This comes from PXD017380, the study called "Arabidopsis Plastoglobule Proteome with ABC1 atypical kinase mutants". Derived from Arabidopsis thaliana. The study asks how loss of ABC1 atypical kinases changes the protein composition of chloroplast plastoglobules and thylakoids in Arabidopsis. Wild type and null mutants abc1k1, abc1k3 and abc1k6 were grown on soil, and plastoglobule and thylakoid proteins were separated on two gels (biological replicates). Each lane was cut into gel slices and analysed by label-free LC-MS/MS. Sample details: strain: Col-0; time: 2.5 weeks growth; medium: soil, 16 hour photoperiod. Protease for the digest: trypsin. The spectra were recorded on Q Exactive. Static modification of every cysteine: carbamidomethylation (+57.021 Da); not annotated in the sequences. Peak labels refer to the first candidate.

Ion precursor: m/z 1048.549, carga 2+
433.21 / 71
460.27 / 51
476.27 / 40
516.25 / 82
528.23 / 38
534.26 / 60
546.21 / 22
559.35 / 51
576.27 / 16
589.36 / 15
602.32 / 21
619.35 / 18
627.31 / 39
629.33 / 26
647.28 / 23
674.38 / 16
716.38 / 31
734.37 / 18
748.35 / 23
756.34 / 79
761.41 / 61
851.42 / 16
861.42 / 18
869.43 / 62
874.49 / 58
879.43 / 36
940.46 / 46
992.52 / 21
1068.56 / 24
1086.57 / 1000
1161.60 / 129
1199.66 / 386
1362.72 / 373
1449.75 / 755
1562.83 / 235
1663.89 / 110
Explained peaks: y4 (460.27), y5 (559.35), y6 (674.38), y7 (761.41), y8 (874.49), y10 (1086.57), y11 (1199.66), y12 (1362.72), y13 (1449.75), y14 (1562.83), y15 (1663.89), b3 (433.21), b4 (534.26), b6 (734.37), y10-H2O (1068.56), y13-H2O^2+ (716.38), b4-H2O (516.25), b5-H2O (629.33), b7-H2O (879.43), b8-H2O (992.52), int(PDLSD) (528.23)
Interpretation: K(fo)FETLSYLPDLSDVELAK (leaning); or (fo)-KFETLSYLPDLSDVELAK (doubtful)
Measured neutral mass: 2095.083 Da